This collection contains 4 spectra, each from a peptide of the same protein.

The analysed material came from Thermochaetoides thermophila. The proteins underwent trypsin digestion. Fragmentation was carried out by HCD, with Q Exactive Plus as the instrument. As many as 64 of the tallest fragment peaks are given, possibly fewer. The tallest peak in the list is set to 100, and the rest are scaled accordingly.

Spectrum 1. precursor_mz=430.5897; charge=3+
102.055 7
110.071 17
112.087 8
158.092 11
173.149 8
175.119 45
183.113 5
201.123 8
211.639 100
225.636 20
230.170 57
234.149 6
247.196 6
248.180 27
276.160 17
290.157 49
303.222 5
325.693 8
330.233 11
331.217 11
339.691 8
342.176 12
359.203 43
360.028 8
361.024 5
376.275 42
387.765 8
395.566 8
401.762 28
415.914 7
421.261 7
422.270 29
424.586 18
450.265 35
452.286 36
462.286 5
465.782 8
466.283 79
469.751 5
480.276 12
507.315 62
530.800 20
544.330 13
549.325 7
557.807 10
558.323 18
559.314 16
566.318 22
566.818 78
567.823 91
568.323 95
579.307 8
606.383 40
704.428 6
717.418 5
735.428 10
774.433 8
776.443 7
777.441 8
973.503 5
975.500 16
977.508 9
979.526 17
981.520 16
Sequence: [TMT6plex]-TGGK[TMT6plex]EPSR [fairly confident, 90%]
Peak identities: {"175.119": "y1", "359.203": "y3", "480.276": "y7²⁺", "331.217": "b1", "401.762": "b4²⁺", "466.283": "b5²⁺", "558.323": "b7²⁺", "158.092": "y1-NH3", "342.176": "y3-NH3", "549.325": "b7-H2O²⁺", "303.222": "a1", "424.586": "precursor-H2O³⁺", "544.330": "internal GK[TMT6plex]E", "102.055": "immonium E", "112.087": "immonium R-NH3", "230.170": "cleaved tag"}

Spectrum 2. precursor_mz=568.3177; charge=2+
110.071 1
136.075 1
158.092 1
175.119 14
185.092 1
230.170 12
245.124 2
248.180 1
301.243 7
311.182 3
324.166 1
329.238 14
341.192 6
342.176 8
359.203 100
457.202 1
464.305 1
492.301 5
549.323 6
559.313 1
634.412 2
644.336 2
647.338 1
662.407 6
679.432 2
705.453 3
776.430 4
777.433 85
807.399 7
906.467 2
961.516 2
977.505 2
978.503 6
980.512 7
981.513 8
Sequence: [TMT6plex]-VYGLDPSR [confident, 99%]
Peak identities: {"175.119": "y1", "359.203": "y3", "644.336": "y6", "807.399": "y7", "329.238": "b1", "492.301": "b2", "549.323": "b3", "662.407": "b4", "777.433": "b5", "961.516": "b7", "158.092": "y1-NH3", "245.124": "y2-NH3", "341.192": "y3-H2O", "342.176": "y3-NH3", "457.202": "y4-NH3", "301.243": "a1", "464.305": "a2", "634.412": "a4", "559.313": "precursor-H2O²⁺", "185.092": "internal PS", "136.075": "immonium Y", "230.170": "cleaved tag"}

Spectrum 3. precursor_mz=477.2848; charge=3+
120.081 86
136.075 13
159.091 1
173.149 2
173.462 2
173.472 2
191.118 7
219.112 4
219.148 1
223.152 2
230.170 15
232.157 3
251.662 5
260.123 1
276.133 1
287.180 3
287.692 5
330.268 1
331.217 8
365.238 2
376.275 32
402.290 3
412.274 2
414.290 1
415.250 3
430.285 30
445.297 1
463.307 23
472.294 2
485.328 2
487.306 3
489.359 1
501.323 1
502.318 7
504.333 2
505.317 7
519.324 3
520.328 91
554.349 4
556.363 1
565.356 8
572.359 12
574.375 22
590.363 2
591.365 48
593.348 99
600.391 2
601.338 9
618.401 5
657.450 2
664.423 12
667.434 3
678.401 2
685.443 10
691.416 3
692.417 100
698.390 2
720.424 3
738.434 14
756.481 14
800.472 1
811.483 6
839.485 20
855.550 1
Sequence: [TMT6plex]-TVYVFAGSK[TMT6plex] [confident, 99%]
Peak identities: {"376.275": "y1", "463.307": "y2", "232.157": "y2²⁺", "520.328": "y3", "591.365": "y4", "738.434": "y5", "331.217": "b1", "430.285": "b2", "593.348": "b3", "692.417": "b4", "839.485": "b5", "445.297": "y2-H2O", "223.152": "y2-H2O²⁺", "502.318": "y3-H2O", "251.662": "y3-H2O²⁺", "287.180": "y4-H2O²⁺", "720.424": "y5-H2O", "412.274": "b2-H2O", "402.290": "a2", "565.356": "a3", "664.423": "a4", "191.118": "internal FA-CO", "219.112": "internal FA", "276.133": "internal FAG", "120.081": "immonium F", "136.075": "immonium Y", "230.170": "cleaved tag"}

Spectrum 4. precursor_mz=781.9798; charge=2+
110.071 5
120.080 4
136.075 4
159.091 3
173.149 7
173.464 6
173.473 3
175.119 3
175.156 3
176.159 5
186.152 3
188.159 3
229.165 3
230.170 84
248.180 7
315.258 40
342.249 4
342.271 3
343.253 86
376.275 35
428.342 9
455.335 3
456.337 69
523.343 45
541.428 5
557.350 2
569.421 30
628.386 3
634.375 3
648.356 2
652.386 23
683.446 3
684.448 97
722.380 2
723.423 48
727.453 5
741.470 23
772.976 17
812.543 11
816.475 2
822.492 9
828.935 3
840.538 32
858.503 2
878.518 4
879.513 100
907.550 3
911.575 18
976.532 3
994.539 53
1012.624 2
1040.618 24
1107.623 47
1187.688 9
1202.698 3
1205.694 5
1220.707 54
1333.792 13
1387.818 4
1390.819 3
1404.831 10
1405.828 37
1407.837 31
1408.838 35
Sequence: [TMT6plex]-IIIDGVAEFK[TMT6plex] [confident, 99%]
Peak identities: {"376.275": "y1", "523.343": "y2", "652.386": "y3", "723.423": "y4", "822.492": "y5", "879.513": "y6", "994.539": "y7", "1107.623": "y8", "1220.707": "y9", "343.253": "b1", "456.337": "b2", "569.421": "b3", "684.448": "b4", "741.470": "b5", "840.538": "b6", "911.575": "b7", "1040.618": "b8", "1187.688": "b9", "634.375": "y3-H2O", "976.532": "y7-H2O", "1202.698": "y9-H2O", "315.258": "a1", "428.342": "a2", "541.428": "a3", "812.543": "a6", "1012.624": "a8", "772.976": "precursor-H2O²⁺", "120.080": "immonium F", "230.170": "cleaved tag"}

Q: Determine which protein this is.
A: Alanine--tRNA ligase (ALA1, G0SF58, Chaetomium thermophilum).

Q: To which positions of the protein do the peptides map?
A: VYGLDPSR (272-279), IIIDGVAEFK (692-701), TVYVFAGSK (1024-1032), TGGKEPSR (1068-1075).

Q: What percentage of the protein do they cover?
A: Together they cover 35 out of 1105 residues (3%).